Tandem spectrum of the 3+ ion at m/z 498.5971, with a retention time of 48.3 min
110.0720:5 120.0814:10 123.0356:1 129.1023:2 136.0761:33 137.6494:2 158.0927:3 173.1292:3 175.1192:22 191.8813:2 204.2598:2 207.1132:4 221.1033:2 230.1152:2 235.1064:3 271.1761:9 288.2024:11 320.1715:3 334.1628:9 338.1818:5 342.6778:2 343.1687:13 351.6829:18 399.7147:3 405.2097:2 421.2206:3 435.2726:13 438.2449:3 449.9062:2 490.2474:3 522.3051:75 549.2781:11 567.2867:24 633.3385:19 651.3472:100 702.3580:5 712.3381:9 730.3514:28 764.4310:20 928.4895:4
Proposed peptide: SLHTQYLESFLR
Confidence: 0.99
Other candidates: nothing close
Modified residues: none
Theoretical neutral mass: 1492.7674 Da
Intensity explained: 85%
Bonds covered: 8 of 11
Protein's organism: Homo sapiens
Measured neutral mass: 1492.769 Da
Residues the ladder does not order: S1-H3, T4-Q5
Matched peaks: y5 651.3472 | y4 522.3051 | immonium Y 136.0761 | b6 730.3514 | b5 567.2867 | y1 175.1192 | y6 764.4310 | y5-H2O 633.3385 | y3 435.2726 | y2 288.2024 | b5-H2O 549.2781 | immonium F 120.0814 | y2-NH3 271.1761 | b6-H2O 712.3381 | immonium H 110.0720 | b3 338.1818 | a6 702.3580 | int SF-CO 207.1132 | a2 173.1292 | y1-NH3 158.0927 | b4-H2O 421.2206 | int SF 235.1064 | b3-H2O 320.1715 | int TQ 230.1152

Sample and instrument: The sample under study is from Homo sapiens. The method of fragmentation was HCD.